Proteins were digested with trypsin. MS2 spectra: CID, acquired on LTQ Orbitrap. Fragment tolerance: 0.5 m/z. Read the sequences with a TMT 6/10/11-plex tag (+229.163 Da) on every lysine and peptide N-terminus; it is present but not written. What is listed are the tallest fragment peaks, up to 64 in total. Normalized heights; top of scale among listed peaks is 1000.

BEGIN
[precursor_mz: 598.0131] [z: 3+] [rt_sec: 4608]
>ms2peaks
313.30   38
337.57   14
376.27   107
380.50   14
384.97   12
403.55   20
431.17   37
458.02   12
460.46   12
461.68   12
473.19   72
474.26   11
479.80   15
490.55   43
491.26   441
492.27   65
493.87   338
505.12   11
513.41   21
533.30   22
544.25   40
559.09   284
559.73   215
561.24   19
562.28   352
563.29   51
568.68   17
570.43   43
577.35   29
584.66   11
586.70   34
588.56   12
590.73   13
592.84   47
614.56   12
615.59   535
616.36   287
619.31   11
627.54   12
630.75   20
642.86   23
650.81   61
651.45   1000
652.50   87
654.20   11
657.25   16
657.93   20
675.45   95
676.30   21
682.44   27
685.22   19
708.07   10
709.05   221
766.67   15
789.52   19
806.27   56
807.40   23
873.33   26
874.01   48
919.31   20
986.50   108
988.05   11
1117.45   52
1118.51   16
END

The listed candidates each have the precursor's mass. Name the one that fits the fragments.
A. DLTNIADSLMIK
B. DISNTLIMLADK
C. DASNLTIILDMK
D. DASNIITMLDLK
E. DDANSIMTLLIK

B, that is, DISNTLIMLADK.

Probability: 99%
Interpreted peaks: 376.27 -> y1 +K; 491.26 -> y2 +D; 562.28 -> y3 +A; 675.45 -> y4 +L; 806.27 -> y5 +M; 873.33 -> b6; 986.50 -> b7 +I; 493.87 -> b7++; 1117.45 -> b8 +M; 559.73 -> b8++; 651.45 -> b10++ +LA; 709.05 -> b11++ +D; 473.19 -> y2-H2O; 544.25 -> y3-H2O; 615.59 -> b9++ or y9-H2O++; 474.26 -> y2-H2O isotope; 492.27 -> y2 isotope; 563.29 -> y3 isotope; 676.30 -> y4 isotope; 807.40 -> y5 isotope; 1118.51 -> b8 isotope